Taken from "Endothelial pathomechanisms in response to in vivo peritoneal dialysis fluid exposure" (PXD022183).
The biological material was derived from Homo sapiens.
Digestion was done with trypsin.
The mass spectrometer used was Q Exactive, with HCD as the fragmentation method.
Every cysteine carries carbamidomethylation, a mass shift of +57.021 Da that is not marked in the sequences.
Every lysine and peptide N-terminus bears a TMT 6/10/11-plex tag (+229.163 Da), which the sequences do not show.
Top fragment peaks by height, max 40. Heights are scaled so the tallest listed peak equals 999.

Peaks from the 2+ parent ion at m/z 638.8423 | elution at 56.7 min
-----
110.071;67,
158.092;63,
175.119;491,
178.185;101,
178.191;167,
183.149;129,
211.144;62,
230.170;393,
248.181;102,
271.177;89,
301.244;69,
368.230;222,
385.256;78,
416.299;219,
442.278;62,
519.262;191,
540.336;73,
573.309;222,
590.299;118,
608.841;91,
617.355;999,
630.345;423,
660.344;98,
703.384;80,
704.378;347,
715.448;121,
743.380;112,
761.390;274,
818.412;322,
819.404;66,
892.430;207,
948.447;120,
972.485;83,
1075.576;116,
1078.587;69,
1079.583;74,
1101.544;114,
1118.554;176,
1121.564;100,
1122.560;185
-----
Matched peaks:
- 175.119: y1
- 230.170: whole tag
- 704.378: y6
- 761.390: b5
- 368.230: y3-17
- 573.309: b3
- 892.430: b6
- 183.149: internal-PI-28
- 948.447: y8
- 743.380: b5-18
- 660.344: b4
- 271.177: y2-17
- 385.256: y3
- 301.244: a1
- 819.404: y7
- 158.092: y1-17
- 211.144: internal-PI
ID: VEDSTMPIR - confident, 99%
Modified residues: only the fixed ones
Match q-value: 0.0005
Source protein: Heterochromatin protein 1-binding protein 3 (HP1BP3, Q5SSJ5)
Organism: Homo sapiens
Measured neutral mass: 1275.670 Da
Residues whose order the peaks leave open: P7-I8